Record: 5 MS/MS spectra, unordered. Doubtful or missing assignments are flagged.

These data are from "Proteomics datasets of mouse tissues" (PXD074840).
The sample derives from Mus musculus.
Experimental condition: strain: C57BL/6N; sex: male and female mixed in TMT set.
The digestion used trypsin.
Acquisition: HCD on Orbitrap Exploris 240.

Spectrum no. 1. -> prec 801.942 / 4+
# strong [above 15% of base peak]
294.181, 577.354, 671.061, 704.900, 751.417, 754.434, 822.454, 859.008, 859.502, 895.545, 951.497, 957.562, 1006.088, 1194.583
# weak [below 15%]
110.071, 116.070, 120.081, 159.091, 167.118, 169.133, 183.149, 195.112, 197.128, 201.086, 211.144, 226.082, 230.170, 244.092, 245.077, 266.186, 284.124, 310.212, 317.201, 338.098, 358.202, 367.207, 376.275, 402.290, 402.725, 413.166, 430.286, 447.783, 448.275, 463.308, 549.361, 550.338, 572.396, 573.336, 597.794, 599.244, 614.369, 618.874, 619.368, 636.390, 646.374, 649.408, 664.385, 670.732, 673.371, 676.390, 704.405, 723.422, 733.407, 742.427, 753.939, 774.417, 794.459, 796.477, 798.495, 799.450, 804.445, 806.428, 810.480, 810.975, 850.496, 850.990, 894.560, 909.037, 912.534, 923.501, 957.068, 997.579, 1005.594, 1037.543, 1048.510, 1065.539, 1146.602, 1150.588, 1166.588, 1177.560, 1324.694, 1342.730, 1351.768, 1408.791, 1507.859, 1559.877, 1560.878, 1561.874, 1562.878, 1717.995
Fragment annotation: y13++ 859.502, b7+ 951.497, b9+ 1194.583, y16+++ 671.061, y11++ 754.434, y16++ 1006.088, y10++ 704.900, b5+ 751.417, internal PPV 294.181, b6+ 822.454, y6+ 895.545, y15++ 957.562, b3+ 577.354, y3+ 572.396, internal PL-CO 183.149, b8+ 1065.539, b4+ 664.385, internal PV-CO 169.133, y1+ 376.275, internal PL 211.144, b5-H2O+ 733.407, cleaved tag 230.170, b2+ 430.286, internal PP 195.112, internal EN-H2O 226.082, y14++ 909.037, y12++ 810.975, internal EN 244.092, y13+ 1717.995, a9+ 1166.588, y13+++ 573.336, imm(F) 120.081, y10+ 1408.791, b6-H2O+ 804.445, imm(W) 159.091, internal PV 197.128, y13-NH3++ 850.990, b9-NH3+ 1177.560, b1+ 317.201, y6++ 448.275, a6+ 794.459, internal PP-CO 167.118, internal VPL 310.212, a7+ 923.501, y9++ 676.390, b4-H2O+ 646.374, a5+ 723.422, y8++ 619.368, internal AE 201.086, b19-H2O++ 1146.602, y11+ 1507.859, a8+ 1037.543, a3+ 549.361, a2+ 402.290, y9+ 1351.768, y5+ 798.495, b8-NH3+ 1048.510, a4+ 636.390, y16-NH3++ 997.579
Leading candidate: [+229.1629]-SLFSSAENEPPVPLVGNWRPPQ[+0.9840]PVK[+229.1629] [tentative] or [+229.1629]-SLFSSAENEPPVPLVGN[+0.9840]WRPPQPVK[+229.1629] [tentative]
Taxon: Mus musculus

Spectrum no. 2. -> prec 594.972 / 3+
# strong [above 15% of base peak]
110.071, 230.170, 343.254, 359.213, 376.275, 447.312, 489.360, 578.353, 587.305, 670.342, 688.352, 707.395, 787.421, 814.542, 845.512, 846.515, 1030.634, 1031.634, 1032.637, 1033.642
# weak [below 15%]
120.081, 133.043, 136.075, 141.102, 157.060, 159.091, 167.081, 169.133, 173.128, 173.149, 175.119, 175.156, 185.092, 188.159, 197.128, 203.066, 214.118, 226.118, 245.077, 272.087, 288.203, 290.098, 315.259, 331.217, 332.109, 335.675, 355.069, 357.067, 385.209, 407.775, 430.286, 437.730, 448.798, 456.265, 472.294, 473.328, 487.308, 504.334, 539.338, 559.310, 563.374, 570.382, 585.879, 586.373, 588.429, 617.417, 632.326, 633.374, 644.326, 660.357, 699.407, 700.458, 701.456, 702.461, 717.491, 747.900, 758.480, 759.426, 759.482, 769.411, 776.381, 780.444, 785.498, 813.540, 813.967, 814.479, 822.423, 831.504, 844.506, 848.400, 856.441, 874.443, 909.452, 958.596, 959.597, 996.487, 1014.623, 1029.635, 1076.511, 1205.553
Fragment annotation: cleaved tag 230.170, y1+ 376.275, y2+ 447.312, b4+ 688.352, y3+ 578.353, b4-H2O+ 670.342, b1+ 359.213, b3+ 587.305, b5+ 787.421, y4+ 707.395, b8+ 1076.511, b2+ 456.265, a5+ 759.426, a4+ 660.357, internal SSD-H2O 272.087, y7+ 996.487, y2-NH3+ 430.286, b6-H2O+ 856.441, a1+ 331.217, y5+ 822.423, a3+ 559.310, b9+ 1205.553, y6+ 909.452, internal SDQ[+0.9840] 332.109, b5-H2O+ 769.411, internal SSD 290.098
Leading candidate: [+229.1629]-EPMTVSSDQ[+0.9840]MAK[+229.1629] [firm]
Intensity explained: 44%
Taxon: Mus musculus

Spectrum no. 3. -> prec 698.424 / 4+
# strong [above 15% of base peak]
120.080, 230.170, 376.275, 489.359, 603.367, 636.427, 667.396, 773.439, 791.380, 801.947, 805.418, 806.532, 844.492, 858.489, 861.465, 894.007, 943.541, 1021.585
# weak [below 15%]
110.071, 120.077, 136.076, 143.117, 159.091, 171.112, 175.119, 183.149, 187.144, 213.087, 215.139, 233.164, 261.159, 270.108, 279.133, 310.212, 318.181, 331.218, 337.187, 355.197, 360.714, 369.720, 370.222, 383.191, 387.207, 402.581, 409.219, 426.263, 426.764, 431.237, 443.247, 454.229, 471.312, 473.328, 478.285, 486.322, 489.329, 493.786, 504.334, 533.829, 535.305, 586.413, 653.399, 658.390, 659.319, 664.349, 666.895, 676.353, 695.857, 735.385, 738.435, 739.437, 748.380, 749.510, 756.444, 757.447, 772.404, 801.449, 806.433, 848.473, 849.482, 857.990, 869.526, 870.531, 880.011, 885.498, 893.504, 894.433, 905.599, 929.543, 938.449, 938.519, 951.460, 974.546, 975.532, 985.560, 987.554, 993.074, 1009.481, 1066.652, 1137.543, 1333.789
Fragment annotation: b13++ 894.007, y1+ 376.275, y3+ 636.427, y2+ 489.359, b8++ 667.396, imm(F) 120.080, b11++ 801.947, b12++ 858.489, y5+ 806.532, b14++ 943.541, b7++ 603.367, b10++ 773.439, cleaved tag 230.170, b16++ 1021.585, b5+ 735.385, y6+ 905.599, b4+ 664.349, internal GI-CO 143.117, b13-NH3++ 885.498, internal IF-CO 233.164, y4+ 749.510, internal PDG 270.108, b15++ 993.074, internal GI 171.112, b12-H2O++ 849.482, b8+ 1333.789, b6+ 848.473, b1+ 331.218, b2+ 478.285, internal PDGI 383.191, internal IF 261.159, internal PDGIA 454.229, internal K[+229.1629]Q 486.322, internal PD 213.087, internal GIF 318.181, b3+ 535.305, b8-H2O++ 658.390
Leading candidate: [+229.1629]-TFGEALK[+229.1629]QPDGIAVVGIFLK[+229.1629] [firm]
Intensity explained: 70%
Taxon: Mus musculus

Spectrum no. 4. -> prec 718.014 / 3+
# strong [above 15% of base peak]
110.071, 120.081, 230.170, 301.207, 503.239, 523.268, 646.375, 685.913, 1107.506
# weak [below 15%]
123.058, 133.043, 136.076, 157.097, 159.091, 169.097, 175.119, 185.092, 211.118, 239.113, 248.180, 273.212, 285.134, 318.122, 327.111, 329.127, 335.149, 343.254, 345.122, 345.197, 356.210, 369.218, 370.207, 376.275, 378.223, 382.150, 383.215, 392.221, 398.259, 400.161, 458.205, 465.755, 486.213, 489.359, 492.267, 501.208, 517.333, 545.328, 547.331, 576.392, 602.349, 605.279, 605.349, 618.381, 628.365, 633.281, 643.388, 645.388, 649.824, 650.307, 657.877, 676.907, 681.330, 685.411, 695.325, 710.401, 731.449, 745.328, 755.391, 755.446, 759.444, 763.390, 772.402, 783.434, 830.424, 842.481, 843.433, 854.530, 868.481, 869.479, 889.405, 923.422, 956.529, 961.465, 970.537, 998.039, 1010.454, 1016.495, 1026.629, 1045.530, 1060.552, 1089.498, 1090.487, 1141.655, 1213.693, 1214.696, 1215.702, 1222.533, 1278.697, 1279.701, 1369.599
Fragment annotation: imm(H) 110.071, y9+ 1107.506, b4+ 646.375, b7++ 523.268, cleaved tag 230.170, imm(F) 120.081, b1+ 301.207, y4+ 503.239, b3+ 545.328, b5++ 392.221, y1+ 175.119, b4-H2O+ 628.365, y5+ 650.307, y4-NH3+ 486.213, a4+ 618.381, y7+ 923.422, y8+ 1010.454, y10+ 1222.533, b5+ 783.434, y6+ 763.390, b7+ 1045.530, a3+ 517.333, b5-H2O++ 383.215, internal HFD 400.161, a1+ 273.212, imm(C(cam)) 133.043, y11+ 1369.599, internal PFTHFD 745.328, internal PSC[+57.0215] 345.122, internal PSC[+57.0215]L 458.205, internal PS 185.092, y2-NH3+ 318.122, y5-NH3+ 633.281, y9-NH3+ 1090.487, y9-H2O+ 1089.498, internal PSC[+57.0215]-H2O 327.111, internal HF 285.134, b6++ 465.755, internal PSC[+57.0215]LF 605.279, internal PAC[+57.0215] 329.127, internal TH 239.113, y2+ 335.149, b2+ 398.259, internal PA 169.097, internal THFD 501.208, b10++ 695.325, internal TH-CO 211.118, internal PS-CO 157.097
Leading candidate: [+229.1629]-APFTHFDPSC[+57.0215]LFPAC[+57.0215]R [firm]
Intensity explained: 64%
Taxon: Mus musculus

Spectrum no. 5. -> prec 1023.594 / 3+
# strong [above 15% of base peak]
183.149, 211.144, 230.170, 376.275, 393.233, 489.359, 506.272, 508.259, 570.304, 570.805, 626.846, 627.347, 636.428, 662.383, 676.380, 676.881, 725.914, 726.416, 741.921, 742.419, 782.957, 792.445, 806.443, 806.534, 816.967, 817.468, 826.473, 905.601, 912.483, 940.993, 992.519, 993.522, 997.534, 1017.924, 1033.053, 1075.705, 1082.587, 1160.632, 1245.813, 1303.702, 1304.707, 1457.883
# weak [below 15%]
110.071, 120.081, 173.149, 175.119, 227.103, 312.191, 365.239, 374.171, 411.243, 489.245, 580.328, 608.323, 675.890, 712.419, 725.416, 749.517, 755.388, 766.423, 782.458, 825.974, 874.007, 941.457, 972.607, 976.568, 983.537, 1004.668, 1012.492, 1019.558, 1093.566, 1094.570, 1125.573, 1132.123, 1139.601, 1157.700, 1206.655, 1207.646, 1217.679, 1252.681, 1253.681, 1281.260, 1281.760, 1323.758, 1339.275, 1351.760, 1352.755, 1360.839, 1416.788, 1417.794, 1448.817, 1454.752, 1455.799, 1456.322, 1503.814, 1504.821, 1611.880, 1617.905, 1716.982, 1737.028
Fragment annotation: cleaved tag 230.170, b12++ 912.483, y5+ 806.534, y3+ 636.428, y1+ 376.275, b10++ 806.443, y6+ 905.601, y10+ 1245.813, b15++ 1033.053, y8+ 1075.705, y2+ 489.359, b9++ isotope 742.419, b1+ 393.233, y12+ 1457.883, b16++ 1082.587, b14++ 997.534, b9++ 741.921, b13++ 940.993, parent-NH3+++ 1017.924, b18++ 1160.632, y7+ 1004.668, b17++ 1132.123, b7+ 1012.492, b3+ 608.323, a1+ 365.239, b4+ 755.388, imm(F) 120.081, y20++ 1281.760, b6+ 941.457, b8+ 1125.573, y4+ 749.517, y14++ 972.607, b10+ 1611.880, y18++ 1157.700, y11+ 1360.839, a3+ 580.328
Leading candidate: [+229.1629]-YNTFGEALK[+229.1629]Q[+0.9840]PDGIAVVGIFLK[+229.1629] [firm]
Intensity explained: 38%
Taxon: Mus musculus